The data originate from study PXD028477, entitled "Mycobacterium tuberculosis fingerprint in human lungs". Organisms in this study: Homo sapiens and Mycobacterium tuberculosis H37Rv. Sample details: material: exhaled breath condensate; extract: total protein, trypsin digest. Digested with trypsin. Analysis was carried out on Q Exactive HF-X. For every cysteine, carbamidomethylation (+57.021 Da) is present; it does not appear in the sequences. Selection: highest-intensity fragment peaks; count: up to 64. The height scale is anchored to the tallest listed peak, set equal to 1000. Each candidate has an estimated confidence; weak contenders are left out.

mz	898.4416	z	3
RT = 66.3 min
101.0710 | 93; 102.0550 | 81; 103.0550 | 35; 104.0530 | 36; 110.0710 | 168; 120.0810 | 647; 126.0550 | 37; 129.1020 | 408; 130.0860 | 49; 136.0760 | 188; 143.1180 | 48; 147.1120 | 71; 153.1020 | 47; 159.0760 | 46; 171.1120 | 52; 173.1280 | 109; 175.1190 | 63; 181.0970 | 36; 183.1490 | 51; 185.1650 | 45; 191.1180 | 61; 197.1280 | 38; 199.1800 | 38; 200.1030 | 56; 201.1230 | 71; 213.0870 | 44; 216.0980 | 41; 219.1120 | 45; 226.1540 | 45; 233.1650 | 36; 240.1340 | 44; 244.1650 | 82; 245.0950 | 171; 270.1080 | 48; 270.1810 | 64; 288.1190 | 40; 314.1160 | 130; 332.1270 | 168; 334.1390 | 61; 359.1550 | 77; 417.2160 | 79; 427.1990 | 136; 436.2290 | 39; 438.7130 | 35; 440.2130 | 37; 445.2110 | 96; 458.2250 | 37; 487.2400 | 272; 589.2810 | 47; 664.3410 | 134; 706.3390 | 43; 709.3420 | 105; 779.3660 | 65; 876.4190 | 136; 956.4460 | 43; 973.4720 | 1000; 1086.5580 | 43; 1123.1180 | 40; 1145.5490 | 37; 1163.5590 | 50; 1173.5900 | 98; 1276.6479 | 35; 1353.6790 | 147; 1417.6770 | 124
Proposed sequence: GTEAVGSTFLEAIPM(+15.99)SLPPDVEFNR (95%) / GTEAVGSTFLEAIP(+15.99)MSLPPDVEFNR (5%)
The fragments leave the site open.
Mods: oxidation on M15; Elemental formula: C119H185N29O40S; Monoisotopic mass: 2692.3054 Da; Error: -0.9 ppm; Explained intensity: 67%; Bond coverage: 14 of 24; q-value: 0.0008; Protein: Alpha-1-antiproteinase (SERPINA1, P34955); Protein's organism: Bos taurus; Observed mass: 2692.303 Da; Residues the ladder does not order: G1-T2, G6-A12, P14-M15, V21-E22, F23-N24
Interpreted peaks, taking the likeliest candidate: 102.06 E immonium, 104.05 M immonium, 120.08 F immonium, 143.12 int. AV-CO, 159.08 b(2), 171.11 int. AV, 173.13 int. SL-CO, 175.12 y(1), 201.12 int. SL, 213.09 int. PD, 245.10 int. PM(+15.99), 270.11 b(3)-H2O, 288.12 b(3), 314.12 int. PM(+15.99)S-H2O, 332.13 int. PM(+15.99)S, 359.16 b(4), 436.23 y(3), 438.71 y(7)++, 440.21 b(5)-H2O, 445.21 int. IPM(+15.99)S, 458.23 b(5), 487.24 y(8)++, 664.34 y(5), 709.34 y(12)++, 779.37 y(6), 876.42 y(7), 956.45 y(8)-NH3, 973.47 y(8), 1086.56 y(9), 1145.55 b(12)-H2O, 1163.56 b(12), 1173.59 y(10), 1276.65 b(13), 1353.68 y(12)-CH4SO, 1417.68 y(12)